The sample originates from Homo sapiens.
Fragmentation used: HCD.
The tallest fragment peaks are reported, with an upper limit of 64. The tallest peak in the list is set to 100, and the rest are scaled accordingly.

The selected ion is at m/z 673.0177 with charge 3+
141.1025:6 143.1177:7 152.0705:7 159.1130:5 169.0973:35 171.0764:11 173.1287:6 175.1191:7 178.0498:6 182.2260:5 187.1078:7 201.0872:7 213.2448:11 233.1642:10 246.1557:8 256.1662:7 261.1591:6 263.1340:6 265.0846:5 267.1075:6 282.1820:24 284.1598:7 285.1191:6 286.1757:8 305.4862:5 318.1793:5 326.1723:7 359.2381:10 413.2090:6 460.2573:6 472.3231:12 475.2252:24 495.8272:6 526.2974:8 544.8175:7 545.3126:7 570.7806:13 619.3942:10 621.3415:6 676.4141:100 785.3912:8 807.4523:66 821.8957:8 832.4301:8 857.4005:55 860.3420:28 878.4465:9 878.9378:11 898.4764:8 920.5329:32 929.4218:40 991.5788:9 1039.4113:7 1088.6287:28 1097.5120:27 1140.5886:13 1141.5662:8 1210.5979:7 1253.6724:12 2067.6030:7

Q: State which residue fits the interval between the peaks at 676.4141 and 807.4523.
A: The match is methionine (M): gap 131.0382, residue mass 131.0405.

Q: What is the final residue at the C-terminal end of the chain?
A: The residue is arginine (R).

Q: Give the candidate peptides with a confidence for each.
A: DDTKPDGSLPAIMGFILAR, almost certain, 99%

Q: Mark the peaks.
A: 676.4141 is y(6), 807.4523 is y(7), 929.4218 is b(9), 169.0973 is internal-PA, 920.5329 is y(8), 1088.6287 is y(10), 1097.5120 is b(11), 282.1820 is internal-LPA, 472.3231 is y(4), 359.2381 is y(3), 619.3942 is y(5), 233.1642 is internal-FI-CO, 991.5788 is y(9), 246.1557 is y(2), 175.1191 is y(1), 544.8175 is y(10)++, 1210.5979 is b(12), 261.1591 is internal-FI, 141.1025 is internal-PA-CO, 318.1793 is internal-GFI